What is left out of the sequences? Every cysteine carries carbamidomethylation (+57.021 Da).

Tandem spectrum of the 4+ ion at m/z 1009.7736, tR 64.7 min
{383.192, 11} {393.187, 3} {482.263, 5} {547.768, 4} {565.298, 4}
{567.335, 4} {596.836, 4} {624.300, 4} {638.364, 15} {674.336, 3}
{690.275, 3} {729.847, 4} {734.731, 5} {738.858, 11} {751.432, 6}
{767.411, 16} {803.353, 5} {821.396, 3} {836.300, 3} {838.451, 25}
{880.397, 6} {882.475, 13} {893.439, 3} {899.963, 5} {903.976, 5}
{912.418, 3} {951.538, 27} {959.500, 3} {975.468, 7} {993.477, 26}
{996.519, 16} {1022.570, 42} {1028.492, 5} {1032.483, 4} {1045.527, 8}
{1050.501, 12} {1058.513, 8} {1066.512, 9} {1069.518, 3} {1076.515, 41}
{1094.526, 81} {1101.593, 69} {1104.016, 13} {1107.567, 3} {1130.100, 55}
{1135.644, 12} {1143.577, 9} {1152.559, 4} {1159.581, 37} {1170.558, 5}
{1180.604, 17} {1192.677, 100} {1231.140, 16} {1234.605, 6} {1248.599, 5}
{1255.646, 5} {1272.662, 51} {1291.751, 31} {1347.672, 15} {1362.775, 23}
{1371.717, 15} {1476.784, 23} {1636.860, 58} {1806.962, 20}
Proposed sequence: TPGHPENFLTPGVEVTTGPLGQGICNAVGLALAEAHLAAR (99%)
Molecular formula: C177H283N51O55S
Error: +0.4 ppm
Matched intensity: 73%
Bond coverage: 23 of 39
Source protein: Transketolase (PPAR00522_LOCUS13317, A0A7S0V5K1)
Residues: 151-190
Observed mass: 4035.065 Da
Assigned peaks: 1192.68: y12; 1094.53: b10; 1101.59: y22 2+; 1636.86: y16; 1130.10: y23 2+; 1022.57: y10; 1076.52: b10-H2O; 1291.75: y13; 951.54: y9; 993.48: b9; 838.45: y8; 1362.78: y14; 1806.96: y18; 1231.14: y25 2+; 996.52: y20 2+; 767.41: y7; 638.36: y6; 1347.67: b13; 1135.64: y11; 383.19: PGVE internal; 738.86: b14 2+; 975.47: b9-H2O; 880.40: b8; 1248.60: b12; 482.26: PGVEV internal; 734.73: y22 3+; 903.98: y18 2+; 567.34: y5; 729.85: b14-H2O 2+; 547.77: b10 2+; 596.84: y12 2+; 674.34: b13 2+; 393.19: b4; 959.50: y19-NH3 2+

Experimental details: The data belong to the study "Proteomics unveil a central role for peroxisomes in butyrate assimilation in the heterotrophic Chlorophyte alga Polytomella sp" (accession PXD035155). Taxonomy: Polytomella sp. SAG 198.80. Protease: trypsin. Data were collected on Q Exactive HF.